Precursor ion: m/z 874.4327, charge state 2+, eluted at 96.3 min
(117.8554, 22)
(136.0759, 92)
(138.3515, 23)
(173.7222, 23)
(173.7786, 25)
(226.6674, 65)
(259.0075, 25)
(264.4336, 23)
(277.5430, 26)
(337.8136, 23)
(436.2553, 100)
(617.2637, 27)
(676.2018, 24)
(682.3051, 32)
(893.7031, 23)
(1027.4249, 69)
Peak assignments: 436.2553 b1+; 682.3051 b3+; 1027.4249 b6+; 136.0759 imm Y
ID: (+304.21)-MPC(+45.99)TEDYLSLIL
Estimated probability: 65%
Competing matches: something else (confidence 35%)
Neutral mass: 1746.851 Da

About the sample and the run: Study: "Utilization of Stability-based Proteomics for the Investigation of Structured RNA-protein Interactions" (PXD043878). Sample from Homo sapiens. The sample: strain: LNCaP; material: nuclear lysate. Digested with trypsin. Instrument used: Orbitrap Exploris 480. Fragmentation used: HCD.